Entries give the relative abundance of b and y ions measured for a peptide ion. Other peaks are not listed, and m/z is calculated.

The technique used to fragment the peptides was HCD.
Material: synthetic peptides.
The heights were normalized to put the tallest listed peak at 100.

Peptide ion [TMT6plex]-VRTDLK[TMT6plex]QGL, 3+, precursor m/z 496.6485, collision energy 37
    132.102 (11) y(1)+
    189.123 (12) y(2)+
    243.174 (6) b(2)++
    293.697 (2) b(3)++
    317.182 (4) y(3)+
    329.239 (3) b(1)+
    351.211 (100) b(4)++
    407.753 (6) b(5)++
    580.353 (3) y(8)++
    586.387 (11) b(3)+
    650.411 (3) b(7)++
    674.440 (18) y(4)+
    701.414 (9) b(4)+
    787.524 (27) y(5)+
    814.498 (9) b(5)+
    902.551 (3) y(6)+
    1003.599 (3) y(7)+

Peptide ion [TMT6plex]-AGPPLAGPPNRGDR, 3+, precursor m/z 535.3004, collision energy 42
    175.119 (48) y(1)+
    252.138 (6) y(4)++
    301.207 (12) b(1)+
    309.159 (2) y(5)++
    347.167 (6) y(3)+
    357.686 (1) y(6)++
    358.229 (100) b(2)+
    406.212 (6) y(7)++
    434.723 (6) y(8)++
    455.282 (16) b(3)+
    470.241 (3) y(9)++
    552.334 (1) b(4)+
    575.310 (5) y(11)++
    623.836 (6) y(12)++
    652.347 (10) y(13)++
    665.418 (16) b(5)+
    714.364 (2) y(6)+
    715.391 (11) b(13)++
    736.456 (7) b(6)+
    793.477 (10) b(7)+
    868.438 (1) y(8)+
    939.476 (1) y(9)+

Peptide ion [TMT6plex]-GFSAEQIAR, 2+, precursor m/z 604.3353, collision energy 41
    175.119 (95) y(1)+
    246.156 (17) y(2)+
    287.192 (25) b(1)+
    359.240 (8) y(3)+
    434.260 (20) b(2)+
    487.299 (33) y(4)+
    521.292 (41) b(3)+
    592.329 (74) b(4)+
    616.341 (6) y(5)+
    687.378 (10) y(6)+
    721.372 (100) b(5)+
    774.410 (15) y(7)+
    849.430 (73) b(6)+
    921.479 (10) y(8)+
    962.514 (7) b(7)+

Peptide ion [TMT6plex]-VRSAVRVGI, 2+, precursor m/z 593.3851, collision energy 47
    132.102 (53) y(1)+
    189.123 (73) y(2)+
    288.192 (13) y(3)+
    322.208 (23) b(4)++
    329.239 (73) b(1)+
    444.293 (20) y(4)+
    449.793 (100) b(6)++
    485.340 (53) b(2)+
    499.327 (17) b(7)++
    527.838 (50) b(8)++
    543.361 (20) y(5)+
    572.372 (37) b(3)+
    614.398 (27) y(6)+
    643.409 (33) b(4)+
    701.430 (80) y(7)+
    742.477 (83) b(5)+
    857.532 (23) y(8)+

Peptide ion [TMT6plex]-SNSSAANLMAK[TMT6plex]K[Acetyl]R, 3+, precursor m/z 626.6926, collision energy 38
    175.119 (100) y(1)+
    317.202 (32) b(1)+
    345.224 (16) y(2)+
    351.745 (5) y(3)++
    387.263 (15) y(4)++
    431.245 (19) b(2)+
    452.784 (22) y(5)++
    509.326 (20) y(6)++
    518.277 (16) b(3)+
    566.347 (18) y(7)++
    601.866 (13) y(8)++
    605.309 (35) b(4)+
    637.384 (17) y(9)++
    676.346 (74) b(5)+
    680.900 (20) y(10)++
    702.482 (14) y(3)+
    724.416 (22) y(11)++
    747.383 (62) b(6)+
    767.427 (28) b(11)++
    773.519 (40) y(4)+
    781.438 (37) y(12)++
    852.479 (68) b(12)++
    904.560 (40) y(5)+
    974.510 (24) b(8)+
    1017.644 (11) y(6)+
    1105.551 (6) b(9)+
    1131.687 (14) y(7)+
    1202.724 (14) y(8)+
    1273.761 (7) y(9)+

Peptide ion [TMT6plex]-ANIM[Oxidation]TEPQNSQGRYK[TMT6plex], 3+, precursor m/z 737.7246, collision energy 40
    301.207 (59) b(1)+
    376.276 (39) y(1)+
    376.734 (4) y(4)++
    415.250 (87) b(2)+
    440.764 (8) y(5)++
    484.280 (6) y(6)++
    528.334 (59) b(3)+
    539.339 (36) y(2)+
    541.301 (6) y(7)++
    605.331 (5) y(8)++
    653.857 (100) y(9)++
    675.370 (9) b(4)+
    718.378 (46) y(10)++
    752.462 (7) y(4)+
    768.902 (15) y(11)++
    776.417 (6) b(5)+
    880.520 (6) y(5)+
    905.460 (10) b(6)+
    967.552 (10) y(6)+
    1081.595 (12) y(7)+
    1130.571 (3) b(8)+
    1209.654 (5) y(8)+
    1306.707 (50) y(9)+
    1435.749 (7) y(10)+
    1536.797 (7) y(11)+
    1835.891 (6) b(14)+

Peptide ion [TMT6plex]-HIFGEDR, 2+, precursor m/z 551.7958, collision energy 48
    175.119 (100) y(1)+
    290.146 (41) y(2)+
    367.229 (99) b(1)+
    476.210 (7) y(4)+
    480.313 (22) b(2)+
    623.278 (13) y(5)+
    627.382 (5) b(3)+
    684.403 (3) b(4)+
    736.362 (11) y(6)+

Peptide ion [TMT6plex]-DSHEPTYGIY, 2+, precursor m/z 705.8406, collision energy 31
    182.081 (5) y(1)+
    295.165 (4) y(2)+
    345.197 (4) b(1)+
    398.195 (19) b(5)++
    432.229 (5) b(2)+
    448.719 (29) b(6)++
    515.250 (2) y(4)+
    530.251 (12) b(7)++
    558.762 (94) b(8)++
    569.288 (26) b(3)+
    615.304 (7) b(9)++
    698.331 (100) b(4)+
    713.350 (6) y(6)+
    795.383 (3) b(5)+
    896.431 (8) b(6)+
    1059.495 (3) b(7)+
    1116.516 (13) b(8)+
    1229.600 (1) b(9)+